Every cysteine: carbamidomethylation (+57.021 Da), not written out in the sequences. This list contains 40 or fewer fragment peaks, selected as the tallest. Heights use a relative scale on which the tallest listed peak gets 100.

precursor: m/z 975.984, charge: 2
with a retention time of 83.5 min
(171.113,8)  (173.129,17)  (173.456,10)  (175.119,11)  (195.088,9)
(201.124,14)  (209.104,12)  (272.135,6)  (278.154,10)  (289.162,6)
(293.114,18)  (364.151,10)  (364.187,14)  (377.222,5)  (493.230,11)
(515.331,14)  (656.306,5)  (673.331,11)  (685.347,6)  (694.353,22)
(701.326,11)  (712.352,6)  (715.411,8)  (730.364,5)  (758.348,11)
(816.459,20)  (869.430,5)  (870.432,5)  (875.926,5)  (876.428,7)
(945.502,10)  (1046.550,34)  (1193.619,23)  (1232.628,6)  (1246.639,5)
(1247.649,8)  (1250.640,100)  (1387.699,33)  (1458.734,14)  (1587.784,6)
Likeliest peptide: SLYEAHGFTETAELINR
How sure: 99%
Modified residues: none
Elemental formula: C86H131N23O29
Calculated mass: 1949.9483 Da
Explained intensity: 86%
Protein: DNA-directed RNA polymerase subunit beta' (rpoC, Q8RHI7)
Protein positions: 581-597
Ions assigned: 175.119: y1; 289.162: y2; 515.331: y4; 715.411: y6; 816.459: y7; 945.502: y8; 1046.550: y9; 1193.619: y10; 1250.640: y11; 1387.699: y12; 694.353: y12^2; 1458.734: y13; 1587.784: y14; 875.926: y15^2; 201.124: b2; 364.187: b3; 493.230: b4; 701.326: b6; 758.348: b7; 272.135: y2-17; 1232.628: y11-18; 685.347: y12-18^2; 173.129: a2; 673.331: a6; 195.088: internal HG; 209.104: internal AH; 293.114: internal YE; 364.151: internal YEA; 876.428: y15^2 iso1

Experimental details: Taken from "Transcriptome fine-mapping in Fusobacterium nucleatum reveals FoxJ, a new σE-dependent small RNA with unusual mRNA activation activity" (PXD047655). The specimen is from Fusobacterium nucleatum subsp. nucleatum ATCC 23726. Conditions of this sample: strain: ATCC 23726; material: cells; genome: NZ_CP028109.1. Protease: trypsin. Acquisition: HCD on Orbitrap Fusion.